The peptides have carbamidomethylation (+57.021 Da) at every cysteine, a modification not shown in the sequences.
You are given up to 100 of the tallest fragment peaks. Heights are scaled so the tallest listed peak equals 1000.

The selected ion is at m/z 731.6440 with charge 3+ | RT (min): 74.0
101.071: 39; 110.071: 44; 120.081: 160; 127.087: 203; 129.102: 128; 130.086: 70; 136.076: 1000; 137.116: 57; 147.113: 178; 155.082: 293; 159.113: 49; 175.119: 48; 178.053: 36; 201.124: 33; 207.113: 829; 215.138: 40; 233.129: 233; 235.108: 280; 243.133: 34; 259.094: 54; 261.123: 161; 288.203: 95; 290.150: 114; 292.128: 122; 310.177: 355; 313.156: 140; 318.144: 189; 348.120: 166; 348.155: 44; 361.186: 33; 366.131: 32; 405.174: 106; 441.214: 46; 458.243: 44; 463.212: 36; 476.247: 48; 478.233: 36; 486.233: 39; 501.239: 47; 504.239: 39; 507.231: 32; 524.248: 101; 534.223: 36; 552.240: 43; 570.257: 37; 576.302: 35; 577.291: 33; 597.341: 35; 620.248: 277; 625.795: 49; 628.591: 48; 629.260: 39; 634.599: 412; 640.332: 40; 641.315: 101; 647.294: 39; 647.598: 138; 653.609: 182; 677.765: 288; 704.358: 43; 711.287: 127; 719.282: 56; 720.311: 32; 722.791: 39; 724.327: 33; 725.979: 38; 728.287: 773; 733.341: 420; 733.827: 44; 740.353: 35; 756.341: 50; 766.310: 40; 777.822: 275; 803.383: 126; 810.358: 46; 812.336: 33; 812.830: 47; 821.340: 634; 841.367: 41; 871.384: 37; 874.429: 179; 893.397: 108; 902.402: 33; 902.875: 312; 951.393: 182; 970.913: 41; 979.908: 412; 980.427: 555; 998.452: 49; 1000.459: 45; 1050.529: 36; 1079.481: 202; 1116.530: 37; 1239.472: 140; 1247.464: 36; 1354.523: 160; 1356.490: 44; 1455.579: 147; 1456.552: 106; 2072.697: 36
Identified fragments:
- 147.113: y1
- 310.177: y2
- 641.315: y5
- 756.341: y6
- 893.397: y7
- 620.248: y10^2
- 1354.523: y11
- 677.765: y11^2
- 1455.579: y12
- 728.287: y12^2
- 777.822: y13^2
- 821.340: y14^2
- 902.875: y15^2
- 951.393: y16^2
- 634.599: y16^3
- 979.908: y17^2
- 653.609: y17^3
- 235.108: b2
- 292.128: b3
- 552.240: b5
- 719.282: b13^2
- 129.102: y1-H2O
- 130.086: y1-NH3
- 812.336: y14-H2O^2
- 812.830: y14-NH3^2
- 970.913: y17-H2O^2
- 207.113: a2
- 524.248: a5
- 127.087: int(GP-CO)
- 155.082: int(GP)
- 201.124: int(VT)
- 233.129: int(PY-CO)
- 261.123: int(PY)
- 318.144: int(YGP)
- 348.155: int(PYS)
- 405.174: int(GPYS)
- 110.071: Imm-H
- 136.076: Imm-Y
Call: AYGPYSVTN[Deamidated]CGEHDTTEYK
Probability: 0.99
Other candidates: n/a
Modified residues: deamidation on N9; Formula: C94H133N23O36S; Precursor error: +4.4 ppm; Bonds covered: 13 of 18; Organism: Homo sapiens; Order taken from the database: A1-Y2, C10-E12, T15-E17

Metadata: The sample was obtained from Homo sapiens. The sample: material: FFPE prostate tissue; extract: whole cell protein extract; method: super-SILAC spike-in, SAX fractionation, Q Exactive. Digested with trypsin. Which fragmentation method? HCD.